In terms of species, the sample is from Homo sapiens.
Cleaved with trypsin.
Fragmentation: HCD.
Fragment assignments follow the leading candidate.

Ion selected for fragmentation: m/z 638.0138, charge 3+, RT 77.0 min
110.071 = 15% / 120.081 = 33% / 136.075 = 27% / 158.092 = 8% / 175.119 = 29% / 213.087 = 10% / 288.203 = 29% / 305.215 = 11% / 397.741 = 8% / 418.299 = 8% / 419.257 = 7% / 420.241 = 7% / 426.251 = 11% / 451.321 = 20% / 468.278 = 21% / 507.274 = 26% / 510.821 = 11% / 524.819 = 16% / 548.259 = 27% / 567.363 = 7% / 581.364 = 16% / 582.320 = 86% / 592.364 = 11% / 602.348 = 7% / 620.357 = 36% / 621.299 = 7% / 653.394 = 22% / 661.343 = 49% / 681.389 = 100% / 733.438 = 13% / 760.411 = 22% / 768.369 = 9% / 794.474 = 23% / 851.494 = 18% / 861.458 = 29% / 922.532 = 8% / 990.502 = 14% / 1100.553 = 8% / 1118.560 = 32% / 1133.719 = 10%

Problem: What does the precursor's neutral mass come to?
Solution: 1911.020 Da, from (m/z − 1.00728) × 3.

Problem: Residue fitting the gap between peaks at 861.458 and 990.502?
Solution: The two peaks differ by 129.044; this matches glutamate (E), residue mass 129.043.

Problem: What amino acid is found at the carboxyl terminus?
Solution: Arginine, R.

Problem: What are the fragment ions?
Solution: 175.119 y1, 548.259 y4, 661.343 y5, 760.411 y6, 861.458 y7, 990.502 y8, 1118.560 y10, 468.278 b1, 582.320 b2, 681.389 b3, 794.474 b4, 851.494 b5, 922.532 b6, 158.092 y1-NH3, 1100.553 y10-H2O, 653.394 a3, 136.075 Y immonium, 305.215 whole tag

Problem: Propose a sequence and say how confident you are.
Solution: (+304.21)-YNVLGAETVLNQMR
How sure: confident, 99%
Close rivals: -

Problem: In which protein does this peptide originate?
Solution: Heterogeneous nuclear ribonucleoprotein U-like protein 2 (HNRNPUL2, Q1KMD3), residues 481 to 494.